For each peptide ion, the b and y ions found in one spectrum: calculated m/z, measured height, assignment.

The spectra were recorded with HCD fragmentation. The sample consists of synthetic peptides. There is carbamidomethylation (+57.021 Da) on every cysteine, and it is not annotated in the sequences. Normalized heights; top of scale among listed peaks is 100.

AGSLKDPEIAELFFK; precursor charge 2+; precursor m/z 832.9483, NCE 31
1093.593 <100> [y9], 572.304 <54> [b6], 1208.620 <53> [y10], 294.181 <40> [y2], 216.098 <31> [b3], 441.250 <24> [y3], 1111.563 <24> [b11], 556.285 <21> [b11(2+)], 1336.715 <20> [y11], 147.113 <18> [y1],
754.413 <16> [y6], 668.861 <14> [y11(2+)], 911.483 <13> [b9], 491.764 <12> [b10(2+)], 1224.647 <12> [b12], 329.182 <11> [b4], 683.376 <10> [y5], 669.357 <9> [b7], 798.399 <9> [b8], 867.497 <9> [y7],
982.520 <9> [b10], 1371.715 <9> [b13], 456.245 <8> [b9(2+)], 457.277 <8> [b5], 547.300 <8> [y9(2+)], 797.430 <5> [y14(2+)], 996.540 <4> [y8], 612.827 <3> [b12(2+)], 725.403 <3> [y12(2+)], 768.919 <3> [y13(2+)],
1518.784 <3> [b14], 129.066 <2> [b2]

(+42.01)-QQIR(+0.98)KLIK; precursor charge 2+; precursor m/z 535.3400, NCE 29
147.113 <100> [y1], 299.135 <92> [b2], 501.376 <87> [y4], 899.604 <83> [y7], 810.483 <51> [b6], 771.545 <50> [y6], 412.219 <44> [b3], 450.305 <42> [y7(2+)], 658.461 <42> [y5], 260.197 <34> [y2],
923.567 <31> [b7], 373.281 <19> [y3], 697.399 <14> [b5], 349.203 <12> [b5(2+)], 569.304 <4> [b4]

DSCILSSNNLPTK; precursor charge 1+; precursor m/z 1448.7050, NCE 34
345.213 <100> [y3], 476.181 <72> [b4], 363.097 <58> [b3], 589.265 <43> [b5], 458.297 <36> [y4], 860.447 <34> [y8], 773.415 <29> [y7], 1104.499 <28> [b10], 572.340 <24> [y5], 991.415 <24> [b9],
686.383 <23> [y6], 676.297 <19> [b6], 248.160 <8> [y2], 147.113 <7> [y1], 763.329 <5> [b7], 1333.678 <5> [y12], 877.372 <4> [b8], 203.066 <2> [b2]

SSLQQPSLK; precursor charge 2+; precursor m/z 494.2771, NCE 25
700.399 <100> [y6], 444.282 <96> [y4], 407.245 <66> [y7(2+)], 572.340 <56> [y5], 813.483 <56> [y7], 175.071 <37> [b2], 147.113 <19> [y1], 416.214 <15> [b4], 544.273 <14> [b5], 350.703 <11> [y6(2+)],
288.155 <10> [b3], 450.761 <10> [y8(2+)], 260.197 <5> [y2], 347.229 <5> [y3], 900.515 <5> [y8], 841.441 <3> [b8]

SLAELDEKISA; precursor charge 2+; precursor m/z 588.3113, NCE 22
975.499 <100> [y9], 999.536 <99> [b9], 177.087 <87> [y2], 201.123 <79> [b2], 662.336 <68> [y6], 775.420 <65> [y7], 543.787 <53> [b10(2+)], 904.462 <50> [y8], 886.452 <44> [b8], 401.203 <43> [b4],
272.160 <39> [b3], 488.253 <39> [y9(2+)], 514.287 <25> [b5], 547.309 <17> [y5], 443.729 <14> [b8(2+)], 418.266 <10> [y4], 500.271 <10> [b9(2+)], 629.314 <10> [b6], 758.357 <9> [b7], 290.171 <7> [y3],
1086.568 <7> [b10], 544.795 <4> [y10(2+)], 452.735 <3> [y8(2+)], 388.213 <2> [y7(2+)]

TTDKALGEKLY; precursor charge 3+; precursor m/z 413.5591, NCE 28
569.311 <100> [y10(2+)], 518.787 <79> [y9(2+)], 182.081 <65> [y1], 609.324 <65> [y5], 461.274 <34> [y8(2+)], 203.103 <29> [b2], 517.262 <28> [b5], 793.445 <27> [y7], 423.260 <25> [y3], 722.408 <24> [y6],
295.165 <23> [y2], 529.298 <17> [b10(2+)], 552.303 <11> [y4], 446.225 <8> [b4], 305.166 <3> [y5(2+)], 361.708 <3> [y6(2+)], 472.756 <3> [b9(2+)], 630.346 <3> [b6], 921.540 <3> [y8], 259.134 <2> [b5(2+)],
318.130 <2> [b3], 816.410 <2> [b8], 944.505 <2> [b9], 315.676 <1> [b6(2+)], 687.367 <1> [b7]

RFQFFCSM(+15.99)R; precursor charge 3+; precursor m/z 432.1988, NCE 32
432.235 <100> [b3], 579.304 <69> [b4], 569.217 <38> [y4], 409.186 <22> [y3], 175.119 <18> [y1], 304.177 <14> [b2], 726.372 <11> [b5], 716.285 <7> [y5], 216.621 <5> [b3(2+)], 285.112 <3> [y4(2+)],
322.154 <2> [y2], 205.097 <1> [y3(2+)], 358.646 <1> [y5(2+)]

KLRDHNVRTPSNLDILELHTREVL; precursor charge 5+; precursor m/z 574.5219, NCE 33
709.884 <100> [b12(2+)], 132.102 <70> [y1], 785.096 <70> [b20(3+)], 823.940 <70> [b14(2+)], 824.438 <69> [y21(3+)], 754.421 <63> [y6], 617.362 <60> [y5], 837.130 <48> [b21(3+)], 377.714 <34> [y6(2+)], 555.319 <34> [y9(2+)],
549.629 <32> [b14(3+)], 867.505 <30> [y7], 669.375 <29> [y11(2+)], 996.547 <24> [y8], 880.482 <23> [b15(2+)], 434.256 <22> [y7(2+)], 513.314 <21> [b4], 913.167 <21> [b23(3+)], 652.863 <17> [b11(2+)], 325.690 <15> [b5(2+)],
473.592 <15> [b12(3+)], 611.861 <15> [y10(2+)], 231.170 <13> [y2], 516.314 <13> [y4], 498.777 <11> [y8(2+)], 766.426 <9> [b13(2+)], 242.186 <7> [b2], 435.578 <7> [b11(3+)], 217.463 <6> [b5(3+)], 257.161 <6> [b4(2+)],
725.917 <6> [y12(2+)], 382.712 <5> [b6(2+)]

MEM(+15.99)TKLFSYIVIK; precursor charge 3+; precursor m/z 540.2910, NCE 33
147.113 <100> [y1], 260.197 <66> [y2], 744.413 <40> [y12(2+)], 722.445 <39> [y6], 869.513 <37> [y7], 679.891 <34> [y11(2+)], 261.090 <24> [b2], 359.265 <24> [y3], 982.597 <22> [y8], 472.349 <16> [y4],
635.413 <16> [y5], 408.126 <10> [b3], 750.352 <9> [b6], 555.850 <6> [y9(2+)], 606.374 <6> [y10(2+)], 574.262 <4> [b9(2+)], 1110.692 <4> [y9], 1147.516 <4> [b9], 509.173 <3> [b4], 375.680 <2> [b6(2+)],
637.268 <2> [b5]

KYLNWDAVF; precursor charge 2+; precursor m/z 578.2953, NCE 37
166.086 <100> [y1], 820.399 <24> [b6], 891.436 <21> [b7], 705.372 <11> [b5], 265.155 <9> [y2], 405.250 <9> [b3], 519.293 <5> [b4], 292.166 <3> [b2], 990.504 <3> [b8]

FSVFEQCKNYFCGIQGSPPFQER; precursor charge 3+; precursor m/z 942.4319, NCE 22
773.394 <100> [y6], 917.448 <83> [y8], 1045.506 <64> [y9], 387.201 <45> [y6(2+)], 954.924 <35> [b15(2+)], 890.895 <34> [b14(2+)], 1026.951 <33> [b17(2+)], 860.426 <26> [y7], 834.353 <20> [b13(2+)], 523.257 <17> [y9(2+)],
983.435 <17> [b16(2+)], 688.325 <10> [y12(2+)], 1215.612 <10> [y11], 1450.646 <10> [b11], 1303.578 <9> [b10], 805.842 <8> [b12(2+)], 676.341 <7> [y5], 304.162 <6> [y2], 761.859 <6> [y13(2+)], 898.376 <6> [b7],
900.412 <6> [y15(2+)], 1375.642 <6> [y12], 432.220 <5> [y3], 652.292 <5> [b10(2+)], 1108.504 <5> [y18(2+)], 1173.026 <5> [y19(2+)], 1246.560 <5> [y20(2+)], 1780.782 <5> [b14], 175.119 <4> [y1], 334.176 <4> [b3],
608.309 <4> [y11(2+)], 610.287 <4> [b5], 725.827 <4> [b11(2+)], 738.346 <4> [b6], 1044.475 <4> [y17(2+)], 430.717 <3> [y7(2+)], 481.245 <3> [b4], 579.799 <3> [y10(2+)], 1026.471 <3> [b8], 1158.590 <3> [y10],
1610.677 <3> [b12], 1667.698 <3> [b13], 235.108 <2> [b2], 843.391 <2> [y14(2+)], 964.460 <2> [y16(2+)], 1140.514 <2> [b9], 1197.538 <2> [b20(2+)]

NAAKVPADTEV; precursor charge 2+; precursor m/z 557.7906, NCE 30
186.087 <100> [b2], 484.288 <73> [b5], 257.124 <51> [b3], 868.452 <42> [b9], 767.405 <41> [b8], 118.086 <38> [y1], 631.293 <33> [y6], 929.494 <27> [y9], 997.495 <21> [b10], 730.362 <20> [y7],
385.219 <18> [b4], 247.129 <17> [y2], 858.457 <17> [y8], 434.730 <13> [b9(2+)]